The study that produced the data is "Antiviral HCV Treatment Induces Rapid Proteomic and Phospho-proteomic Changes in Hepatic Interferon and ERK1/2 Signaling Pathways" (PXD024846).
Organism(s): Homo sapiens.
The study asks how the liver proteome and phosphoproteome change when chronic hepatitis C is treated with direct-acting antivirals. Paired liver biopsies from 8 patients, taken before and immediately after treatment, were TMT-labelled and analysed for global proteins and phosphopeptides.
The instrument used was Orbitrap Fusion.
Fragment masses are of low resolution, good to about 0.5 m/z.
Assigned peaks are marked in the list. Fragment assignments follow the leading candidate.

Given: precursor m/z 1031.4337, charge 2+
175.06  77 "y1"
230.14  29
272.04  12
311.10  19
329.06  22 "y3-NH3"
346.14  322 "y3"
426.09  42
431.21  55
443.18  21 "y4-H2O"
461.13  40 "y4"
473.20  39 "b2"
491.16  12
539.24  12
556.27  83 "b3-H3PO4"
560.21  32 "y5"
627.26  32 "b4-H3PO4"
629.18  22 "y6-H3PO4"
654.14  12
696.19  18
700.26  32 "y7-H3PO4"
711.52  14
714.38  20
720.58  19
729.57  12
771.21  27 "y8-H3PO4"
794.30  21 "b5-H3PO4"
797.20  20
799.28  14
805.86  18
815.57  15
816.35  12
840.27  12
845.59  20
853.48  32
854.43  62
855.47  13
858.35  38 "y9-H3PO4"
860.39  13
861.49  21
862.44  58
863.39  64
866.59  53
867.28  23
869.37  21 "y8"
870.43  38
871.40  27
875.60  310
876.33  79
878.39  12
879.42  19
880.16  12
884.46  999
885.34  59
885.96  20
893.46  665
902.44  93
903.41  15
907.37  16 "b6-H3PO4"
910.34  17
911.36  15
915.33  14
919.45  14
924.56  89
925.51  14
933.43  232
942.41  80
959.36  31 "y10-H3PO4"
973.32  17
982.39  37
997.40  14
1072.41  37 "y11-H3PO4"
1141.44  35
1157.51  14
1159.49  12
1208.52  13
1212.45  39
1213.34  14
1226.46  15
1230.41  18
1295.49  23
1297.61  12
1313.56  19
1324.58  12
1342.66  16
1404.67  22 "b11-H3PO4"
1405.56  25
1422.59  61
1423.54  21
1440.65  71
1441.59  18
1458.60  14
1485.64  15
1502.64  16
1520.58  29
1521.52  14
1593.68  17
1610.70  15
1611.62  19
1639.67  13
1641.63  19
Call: [+229.1629]-SRT[+79.9663]AS[+79.9663]LTSAAS[+79.9663]VDGNR
Confidence: 0.30
Next best: [+229.1629]-S[+79.9663]RTAS[+79.9663]LTSAAS[+79.9663]VDGNR [0.30]; [+229.1629]-SRT[+79.9663]ASLTS[+79.9663]AAS[+79.9663]VDGNR [0.10]; [+229.1629]-S[+79.9663]RTASLTS[+79.9663]AAS[+79.9663]VDGNR [0.05]
Observed mass: 2060.853 Da